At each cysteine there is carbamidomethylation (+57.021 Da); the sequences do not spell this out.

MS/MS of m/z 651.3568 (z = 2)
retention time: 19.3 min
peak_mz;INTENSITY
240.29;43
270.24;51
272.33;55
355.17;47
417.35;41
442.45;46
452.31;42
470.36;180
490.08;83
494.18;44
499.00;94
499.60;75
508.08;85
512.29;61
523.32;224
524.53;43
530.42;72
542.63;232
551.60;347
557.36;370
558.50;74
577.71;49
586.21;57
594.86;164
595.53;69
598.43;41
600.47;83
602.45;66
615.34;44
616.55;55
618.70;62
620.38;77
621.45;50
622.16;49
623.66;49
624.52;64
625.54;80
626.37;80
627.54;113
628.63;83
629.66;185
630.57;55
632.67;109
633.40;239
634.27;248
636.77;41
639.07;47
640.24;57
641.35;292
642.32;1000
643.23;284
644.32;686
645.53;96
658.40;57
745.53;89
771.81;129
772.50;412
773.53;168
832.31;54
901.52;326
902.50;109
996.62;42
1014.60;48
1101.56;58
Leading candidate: LSSLEKSSPTPR (confident)
Formula: C55H96N16O20 | Precursor mass error: +0.3 ppm | Matched intensity: 59% | Bond coverage: 9 of 11 | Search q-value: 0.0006 | Protein match: Elongation factor 1-delta (Eef1d, P57776) | Position in protein: 112-123 | Neutral mass: 1300.699 Da | Order not shown by the fragments: P9-T10, P11-R12
Assigned peaks:
270.24,b3-H2O
272.33,y2
355.17,y3-H2O
452.31,y4-H2O
470.36,y4
499.00,y9-H2O^2
508.08,y9^2
512.29,b5-H2O
530.42,b5
551.60,y10^2
557.36,y5
558.50,y5 iso1
594.86,y11^2
626.37,y6-H2O
641.35,b6-NH3
642.32,parent-H2O^2
644.32,y6
658.40,b6
745.53,b7
772.50,y7
773.53,y7 iso1
901.52,y8
902.50,y8 iso1
996.62,y9-H2O
1014.60,y9
1101.56,y10

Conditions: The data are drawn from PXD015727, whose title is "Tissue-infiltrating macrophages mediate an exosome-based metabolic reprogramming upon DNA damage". Species: Mus musculus. The peptides come from proteins digested with trypsin. Spectrometer: LTQ Orbitrap. The fragment scans are low resolution (about ±0.5 m/z).